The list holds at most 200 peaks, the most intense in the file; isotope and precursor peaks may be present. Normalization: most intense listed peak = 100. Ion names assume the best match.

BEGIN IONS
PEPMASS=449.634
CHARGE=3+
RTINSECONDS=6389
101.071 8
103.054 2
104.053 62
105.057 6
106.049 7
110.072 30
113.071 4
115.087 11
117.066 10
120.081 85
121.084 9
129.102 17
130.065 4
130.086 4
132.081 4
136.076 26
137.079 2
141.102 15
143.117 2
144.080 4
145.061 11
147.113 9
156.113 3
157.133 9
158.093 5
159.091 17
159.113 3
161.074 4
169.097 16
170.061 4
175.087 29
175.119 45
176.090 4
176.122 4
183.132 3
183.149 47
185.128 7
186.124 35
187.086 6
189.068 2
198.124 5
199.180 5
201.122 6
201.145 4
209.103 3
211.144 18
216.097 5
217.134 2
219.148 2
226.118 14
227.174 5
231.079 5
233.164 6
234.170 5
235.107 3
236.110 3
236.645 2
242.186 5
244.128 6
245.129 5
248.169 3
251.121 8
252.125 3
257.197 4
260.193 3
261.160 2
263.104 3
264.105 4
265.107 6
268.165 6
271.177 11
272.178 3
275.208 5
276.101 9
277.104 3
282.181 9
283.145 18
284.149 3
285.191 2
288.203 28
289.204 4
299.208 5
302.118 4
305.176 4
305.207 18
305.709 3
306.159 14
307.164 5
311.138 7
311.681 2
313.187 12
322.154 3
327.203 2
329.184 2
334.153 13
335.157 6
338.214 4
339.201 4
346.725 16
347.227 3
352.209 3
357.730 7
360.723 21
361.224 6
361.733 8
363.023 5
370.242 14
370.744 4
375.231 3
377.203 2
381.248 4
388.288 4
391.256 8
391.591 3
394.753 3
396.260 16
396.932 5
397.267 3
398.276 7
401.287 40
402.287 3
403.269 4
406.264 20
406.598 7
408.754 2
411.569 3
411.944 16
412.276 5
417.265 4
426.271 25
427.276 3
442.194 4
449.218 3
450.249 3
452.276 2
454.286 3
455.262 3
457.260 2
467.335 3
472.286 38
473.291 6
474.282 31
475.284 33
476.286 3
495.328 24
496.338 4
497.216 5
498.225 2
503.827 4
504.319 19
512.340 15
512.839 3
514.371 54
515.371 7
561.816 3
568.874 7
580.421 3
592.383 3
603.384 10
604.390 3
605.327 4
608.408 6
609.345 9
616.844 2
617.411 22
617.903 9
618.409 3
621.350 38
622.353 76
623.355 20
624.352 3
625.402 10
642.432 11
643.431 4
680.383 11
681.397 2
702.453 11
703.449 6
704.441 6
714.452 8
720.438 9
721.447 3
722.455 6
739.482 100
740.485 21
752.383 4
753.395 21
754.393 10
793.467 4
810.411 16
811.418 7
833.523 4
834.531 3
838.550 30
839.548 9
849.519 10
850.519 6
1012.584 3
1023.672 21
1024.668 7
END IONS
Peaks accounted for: y6 (739.482); y4 (514.371); a2 (183.149); y1 (175.119); y3 (401.287); y7 (838.550); y2 (288.203); int PIK[+57.0215]V (495.328); y10++ (617.411); y8 (1023.672); y6 isotope (740.485); b2 (211.144); int PIK[+57.0215] (396.260); y8++ (512.340); y6++ (370.242); y2-NH3 (271.177); y5 (642.432); y5-NH3 (625.402); int PIK[+57.0215]VPQ (720.438); y7 isotope (839.548); y6-NH3++ (361.733); Q immonium (101.071); int IK[+57.0215]V (398.276); y9++ (568.874); y4 isotope (515.371); y8 isotope (1024.668); y6-NH3 (722.455); b5 (608.408); y1-NH3 (158.093); y2 isotope (289.204); b7++ (417.265); b7 (833.523); y6++ isotope (370.744); y8-NH3++ (503.827); y1 isotope (176.122); int PQL (339.201); y3++ (201.145); y5 isotope (643.431); int PIK[+57.0215]VPQ isotope (721.447); y2-NH3 isotope (272.178); y8++ isotope (512.839); int PIK[+57.0215] isotope (397.267); y3 isotope (402.287); int PIK[+57.0215]VP (592.383); b7 isotope (834.531); a5 (580.421); b7-NH3++ (408.754)
Match: IPIK[+57.0215]VPQLILR
Est. probability: 90%
Chemical formula: C64H115N17O14
Monoisotopic mass: 1345.8809 Da
Intensity explained: 33%
Protein: Cytochrome P450 4B1 (Cyp4b1, Q64462)
Residues: 483-493
Precursor neutral mass: 1345.880 Da

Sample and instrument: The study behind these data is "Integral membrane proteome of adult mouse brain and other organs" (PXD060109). Sample source (organism): Mus musculus. Experimental condition: genotype: wild type; material: kidney; extract: integral membrane fraction (carbonate-extracted); time: adult. Proteolysis: trypsin.